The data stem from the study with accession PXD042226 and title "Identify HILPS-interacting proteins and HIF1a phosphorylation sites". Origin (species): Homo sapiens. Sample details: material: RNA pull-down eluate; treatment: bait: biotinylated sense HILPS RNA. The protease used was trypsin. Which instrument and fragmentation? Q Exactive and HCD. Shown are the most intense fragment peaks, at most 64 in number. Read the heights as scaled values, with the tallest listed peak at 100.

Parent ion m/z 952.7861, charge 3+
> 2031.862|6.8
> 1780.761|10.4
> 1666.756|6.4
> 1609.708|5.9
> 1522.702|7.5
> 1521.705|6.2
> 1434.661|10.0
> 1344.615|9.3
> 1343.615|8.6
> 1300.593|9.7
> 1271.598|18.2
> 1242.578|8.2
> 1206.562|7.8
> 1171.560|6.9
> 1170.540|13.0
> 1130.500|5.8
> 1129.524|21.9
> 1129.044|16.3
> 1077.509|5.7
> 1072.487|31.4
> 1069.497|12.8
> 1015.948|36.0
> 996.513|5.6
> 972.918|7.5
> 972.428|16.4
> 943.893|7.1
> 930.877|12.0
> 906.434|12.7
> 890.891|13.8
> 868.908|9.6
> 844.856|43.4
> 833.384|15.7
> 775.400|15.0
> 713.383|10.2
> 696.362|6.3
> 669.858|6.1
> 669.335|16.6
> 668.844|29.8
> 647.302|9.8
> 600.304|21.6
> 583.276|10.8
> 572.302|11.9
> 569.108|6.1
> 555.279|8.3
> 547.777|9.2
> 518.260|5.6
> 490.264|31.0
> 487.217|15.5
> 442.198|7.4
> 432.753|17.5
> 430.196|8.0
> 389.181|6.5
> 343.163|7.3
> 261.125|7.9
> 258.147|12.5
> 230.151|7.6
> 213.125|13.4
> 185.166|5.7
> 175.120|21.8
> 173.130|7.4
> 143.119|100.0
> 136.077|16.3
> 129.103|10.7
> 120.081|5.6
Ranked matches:
1. (cam)-LSDGGLLLSYDGSSYTTYMKEEVDR, probability 0.80
Fragment assignments: 143.12: a1; 1015.95: y17²⁺; 1072.49: y18²⁺; 175.12: y1; 600.30: b6; 1271.60: y10; 972.43: y16²⁺; 136.08: Imm-Y; 833.38: y14²⁺; 487.22: b5; 775.40: y6; 890.89: y15²⁺; 1170.54: y9; 1069.50: y8; 906.43: y7; 258.15: b2; 572.30: a6; 1780.76: y15; 713.38: b7; 1434.66: y11; 647.30: y5; 1343.62: y24²⁺; 1242.58: y22²⁺; 430.20: b4; 230.15: a2; 1522.70: y12 iso1; 343.16: DGGL internal; 1521.71: y12; 518.26: y4